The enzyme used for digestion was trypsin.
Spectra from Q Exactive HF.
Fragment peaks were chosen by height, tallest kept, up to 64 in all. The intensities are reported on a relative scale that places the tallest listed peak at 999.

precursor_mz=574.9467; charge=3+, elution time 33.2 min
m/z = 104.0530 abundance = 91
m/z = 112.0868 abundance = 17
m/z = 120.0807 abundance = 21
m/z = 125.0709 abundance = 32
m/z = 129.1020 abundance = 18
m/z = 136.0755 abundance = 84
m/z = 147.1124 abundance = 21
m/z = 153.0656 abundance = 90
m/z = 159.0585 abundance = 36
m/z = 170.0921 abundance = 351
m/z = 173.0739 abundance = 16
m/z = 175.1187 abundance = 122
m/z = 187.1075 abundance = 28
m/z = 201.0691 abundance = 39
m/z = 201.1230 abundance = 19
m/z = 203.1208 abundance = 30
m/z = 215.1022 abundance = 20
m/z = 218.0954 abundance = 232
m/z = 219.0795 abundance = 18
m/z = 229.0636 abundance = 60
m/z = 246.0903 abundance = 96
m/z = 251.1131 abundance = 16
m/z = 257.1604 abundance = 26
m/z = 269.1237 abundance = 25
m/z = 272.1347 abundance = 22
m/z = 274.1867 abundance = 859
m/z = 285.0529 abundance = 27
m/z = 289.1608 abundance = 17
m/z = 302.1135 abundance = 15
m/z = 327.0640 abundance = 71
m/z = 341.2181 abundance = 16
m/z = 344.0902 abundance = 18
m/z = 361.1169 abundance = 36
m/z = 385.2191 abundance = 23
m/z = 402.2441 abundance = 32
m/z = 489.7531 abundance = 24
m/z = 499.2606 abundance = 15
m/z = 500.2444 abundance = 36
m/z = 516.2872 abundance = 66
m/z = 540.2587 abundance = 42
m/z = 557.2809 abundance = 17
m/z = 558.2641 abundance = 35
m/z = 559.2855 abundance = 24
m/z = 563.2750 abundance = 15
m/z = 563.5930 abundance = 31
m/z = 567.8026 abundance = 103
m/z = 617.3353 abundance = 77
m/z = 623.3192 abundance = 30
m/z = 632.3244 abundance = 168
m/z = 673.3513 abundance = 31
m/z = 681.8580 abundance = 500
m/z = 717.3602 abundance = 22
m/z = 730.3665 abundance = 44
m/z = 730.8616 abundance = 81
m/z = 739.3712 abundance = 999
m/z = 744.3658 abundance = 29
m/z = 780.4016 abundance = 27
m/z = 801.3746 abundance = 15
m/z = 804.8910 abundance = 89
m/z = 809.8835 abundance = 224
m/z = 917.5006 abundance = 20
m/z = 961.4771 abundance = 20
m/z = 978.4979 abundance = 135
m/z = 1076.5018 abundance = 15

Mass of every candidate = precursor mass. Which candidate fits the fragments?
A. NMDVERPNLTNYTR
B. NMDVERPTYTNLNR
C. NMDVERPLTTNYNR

B; NMDVERPTYTNLNR.

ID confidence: almost certain
Fragment assignments: 104.05 is M immonium | 112.09 is R-17 immonium | 136.08 is Y immonium | 175.12 is y(1) | 187.11 is internal-DV-28 | 215.10 is internal-DV | 218.10 is a(2) | 229.06 is b(2)-17 | 246.09 is b(2) | 272.13 is y(2)-17 | 289.16 is y(2) | 344.09 is b(3)-17 | 361.12 is b(3) | 385.22 is y(3)-17 | 402.24 is y(3) | 489.75 is y(8)^2+ | 499.26 is y(4)-17 | 500.24 is internal-DVER | 516.29 is y(4) | 559.29 is y(9)-17^2+ | 567.80 is y(9)^2+ | 617.34 is y(5) | 623.32 is y(10)-18^2+ | 632.32 is y(10)^2+ | 673.35 is y(11)-17^2+ | 681.86 is y(11)^2+ | 730.37 is y(12)-18^2+ | 730.86 is y(12)-17^2+ | 739.37 is y(12)^2+ | 780.40 is y(6) | 804.89 is y(13)^2+ | 961.48 is y(8)-17 | 978.50 is y(8)